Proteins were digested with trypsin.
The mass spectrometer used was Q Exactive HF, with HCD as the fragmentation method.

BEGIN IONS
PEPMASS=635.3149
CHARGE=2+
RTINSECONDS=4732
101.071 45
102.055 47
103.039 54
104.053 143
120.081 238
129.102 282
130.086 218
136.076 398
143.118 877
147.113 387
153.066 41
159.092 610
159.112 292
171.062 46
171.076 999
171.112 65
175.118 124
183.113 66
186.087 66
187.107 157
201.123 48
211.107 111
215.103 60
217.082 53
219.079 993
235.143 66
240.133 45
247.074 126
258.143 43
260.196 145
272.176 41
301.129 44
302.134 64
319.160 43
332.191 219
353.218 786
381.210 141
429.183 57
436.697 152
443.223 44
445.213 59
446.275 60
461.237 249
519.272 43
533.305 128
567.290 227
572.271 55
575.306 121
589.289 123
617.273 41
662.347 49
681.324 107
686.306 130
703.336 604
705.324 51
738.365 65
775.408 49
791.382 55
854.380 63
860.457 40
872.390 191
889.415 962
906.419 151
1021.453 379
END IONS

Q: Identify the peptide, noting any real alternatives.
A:
* (-17.03)-QVGIWNQEGQK	0.99

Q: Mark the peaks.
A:
ion	m/z
imm Q	101.071
imm E	102.055
y1-H2O	129.102
y1-NH3	130.086
y1	147.113
imm W	159.092
a2	183.113
b2	211.107
a3	240.133
y2-NH3	258.143
y3	332.191
a4	353.218
b4	381.210
y7-NH3++	436.697
y4-H2O	443.223
y7++	445.213
y4	461.237
b5	567.290
y5-NH3	572.271
y5	589.289
b6	681.324
y6-NH3	686.306
y6	703.336
b7-H2O	791.382
y7-NH3	872.390
y7	889.415

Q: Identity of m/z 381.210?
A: The ion at m/z 381.210 is b4, corresponding to the first 4 residues (QVGI), charge 1+.

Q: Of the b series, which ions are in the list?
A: b2, b4, b5 and b6.

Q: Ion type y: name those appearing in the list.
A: y1, y3, y4, y5, y6 and y7.

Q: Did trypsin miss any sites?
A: No missed sites.